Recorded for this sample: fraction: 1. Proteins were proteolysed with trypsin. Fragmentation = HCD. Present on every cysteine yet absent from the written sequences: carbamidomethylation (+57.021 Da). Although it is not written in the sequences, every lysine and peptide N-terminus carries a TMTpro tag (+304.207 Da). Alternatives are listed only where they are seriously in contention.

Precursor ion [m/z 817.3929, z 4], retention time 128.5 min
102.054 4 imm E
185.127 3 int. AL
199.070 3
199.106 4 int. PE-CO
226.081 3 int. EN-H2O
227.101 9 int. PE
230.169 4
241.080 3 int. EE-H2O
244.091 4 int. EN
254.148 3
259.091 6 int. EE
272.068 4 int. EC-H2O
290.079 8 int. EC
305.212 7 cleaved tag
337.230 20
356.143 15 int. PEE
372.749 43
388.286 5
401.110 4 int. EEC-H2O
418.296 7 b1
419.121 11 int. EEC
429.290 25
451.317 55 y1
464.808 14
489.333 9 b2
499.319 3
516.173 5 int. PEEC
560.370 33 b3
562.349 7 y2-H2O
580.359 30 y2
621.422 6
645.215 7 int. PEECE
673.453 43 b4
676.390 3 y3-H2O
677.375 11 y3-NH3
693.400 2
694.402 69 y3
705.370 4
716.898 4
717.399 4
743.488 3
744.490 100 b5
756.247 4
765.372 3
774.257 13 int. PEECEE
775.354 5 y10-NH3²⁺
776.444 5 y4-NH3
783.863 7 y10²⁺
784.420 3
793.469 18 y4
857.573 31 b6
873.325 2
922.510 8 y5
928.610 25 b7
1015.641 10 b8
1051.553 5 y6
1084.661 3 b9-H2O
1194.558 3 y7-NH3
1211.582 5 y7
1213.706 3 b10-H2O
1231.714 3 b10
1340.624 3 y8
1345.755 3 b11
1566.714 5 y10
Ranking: {"LAALALASSENSST[+79.9663]PEECEEVNEK": "55%", "LAALALASSENSS[+79.9663]TPEECEEVNEK": "30%", "LAALALASSENS[+79.9663]STPEECEEVNEK": "10%"}
The doubt is over which residue is modified.
Observed mass: 3265.542 Da